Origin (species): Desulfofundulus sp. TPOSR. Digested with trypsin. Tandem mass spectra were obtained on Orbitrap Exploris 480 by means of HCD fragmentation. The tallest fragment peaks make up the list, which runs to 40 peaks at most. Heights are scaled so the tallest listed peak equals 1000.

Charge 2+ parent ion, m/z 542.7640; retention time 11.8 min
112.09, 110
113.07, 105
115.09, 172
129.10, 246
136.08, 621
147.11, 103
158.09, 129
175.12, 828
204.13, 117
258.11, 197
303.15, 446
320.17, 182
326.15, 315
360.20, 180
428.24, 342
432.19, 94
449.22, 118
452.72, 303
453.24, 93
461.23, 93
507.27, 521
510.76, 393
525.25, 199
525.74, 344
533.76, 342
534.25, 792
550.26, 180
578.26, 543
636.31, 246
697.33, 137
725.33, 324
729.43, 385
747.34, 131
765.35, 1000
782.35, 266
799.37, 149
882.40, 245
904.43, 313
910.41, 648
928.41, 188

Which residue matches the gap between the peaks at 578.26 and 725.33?
The spacing comes out at 147.07. That corresponds to phenylalanine (F), residue mass 147.07.

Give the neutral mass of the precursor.
It is 1083.513 Da, since (m/z − 1.00728) × 2 gives that value.

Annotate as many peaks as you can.
imm(R-NH3) 112.09
imm(Y) 136.08
y1-NH3 158.09
y1 175.12
b2-NH3 303.15
b2 320.17
y3 360.20
b3-NH3 432.19
b3 449.22
y7-NH3^2 452.72
y7^2 461.23
y4 507.27
precursor-H2O^2 533.76
precursor-NH3^2 534.25
a4 550.26
b4 578.26
y5 636.31
a5 697.33
b5 725.33
y6-H2O 747.34
y6 765.35
b6 782.35
y7-NH3 904.43
b7 910.41

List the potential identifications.
YREEFGQR [almost certain]

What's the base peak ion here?
The identity of the m/z 765.35 peak is y6: the last 6 residues (EEFGQR), charge 1+.

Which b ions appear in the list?
b2, b3, b4, b5, b6 and b7.